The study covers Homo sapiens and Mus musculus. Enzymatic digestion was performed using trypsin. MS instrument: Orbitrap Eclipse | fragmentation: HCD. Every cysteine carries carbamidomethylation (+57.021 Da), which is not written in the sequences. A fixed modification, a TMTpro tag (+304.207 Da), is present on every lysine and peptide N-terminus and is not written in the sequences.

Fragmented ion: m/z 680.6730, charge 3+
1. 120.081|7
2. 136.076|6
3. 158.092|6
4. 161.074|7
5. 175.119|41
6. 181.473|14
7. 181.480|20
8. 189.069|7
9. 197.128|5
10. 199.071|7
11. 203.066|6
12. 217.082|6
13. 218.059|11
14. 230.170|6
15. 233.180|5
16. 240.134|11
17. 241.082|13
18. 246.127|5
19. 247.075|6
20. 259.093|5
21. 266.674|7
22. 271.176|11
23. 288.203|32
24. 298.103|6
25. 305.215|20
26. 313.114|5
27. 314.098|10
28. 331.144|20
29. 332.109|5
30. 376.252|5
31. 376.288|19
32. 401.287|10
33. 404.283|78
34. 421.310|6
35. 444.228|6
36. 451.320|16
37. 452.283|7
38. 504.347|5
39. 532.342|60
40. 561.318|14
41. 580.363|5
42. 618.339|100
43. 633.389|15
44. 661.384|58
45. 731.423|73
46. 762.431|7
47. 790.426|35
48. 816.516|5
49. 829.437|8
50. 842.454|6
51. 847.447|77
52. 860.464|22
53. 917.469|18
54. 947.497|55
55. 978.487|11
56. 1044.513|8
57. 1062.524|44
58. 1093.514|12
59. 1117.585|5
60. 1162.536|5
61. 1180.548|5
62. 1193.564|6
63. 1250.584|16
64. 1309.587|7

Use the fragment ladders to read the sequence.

A neutral mass of 2038.997 Da follows from the precursor at m/z 680.6730 with charge 3+.

The y series goes from the C-terminus, and its starting value is water plus a proton (19.018):
y1 175.119: +156.101 = R
y2 288.203: +113.084 = L/I
y3 401.287: +113.084 = L/I
y4 561.318: +160.031 = C(+57.02)
y5 618.339: +57.021 = G
y6 731.423: +113.084 = L/I
y7 860.464: +129.041 = E
y8 947.497: +87.033 = S
y9 1062.524: +115.027 = D
y10 1193.564: +131.040 = M
y11 1250.584: +57.020 = G
Subtract the last y ion from the whole peptide (MH+): 789.42 = a gap, left open

In the b series, reading runs from the N-terminus and begins at a proton (1.007):
b1 404.283: +403.276 = V with the terminal +304.21
b2 532.342: +128.059 = Q
b3 661.384: +129.042 = E
b4 790.426: +129.042 = E
b5 847.447: +57.021 = G
b6 978.487: +131.040 = M
b7 1093.514: +115.027 = D
b8 1180.548: +87.034 = S
b9 1309.587: +129.039 = E

So the match is VQEEGMDSEIGCLIR, and its mass works out to 2038.999 Da. Caveat: nothing in these steps tells L from I.

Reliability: 99%
Labelled peaks: y1-NH3 158.092; int(GM-CO) 161.074; y1 175.119; int(GM) 189.069; int(SE-H2O) 199.071; int(DS) 203.066; int(SE) 217.082; int(GC) 218.059; int(EE-H2O) 241.082; int(MD) 247.075; int(EE) 259.093; y2-NH3 271.176; y2 288.203; tag ion 305.215; int(DSE-H2O) 314.098; int(IGC) 331.144; int(DSE) 332.109; a1 376.288; y3 401.287; b1 404.283; int(IGCL) 444.228; a2 504.347; b2 532.342; y4 561.318; y5 618.339; a3 633.389; b3 661.384; y6 731.423; a4 762.431; b4 790.426; b5-H2O 829.437; y7-H2O 842.454; b5 847.447; y7 860.464; y8 947.497; b6 978.487; y9-H2O 1044.513; y9 1062.524; b7 1093.514; b8-H2O 1162.536; b8 1180.548; y10 1193.564; y11 1250.584; b9 1309.587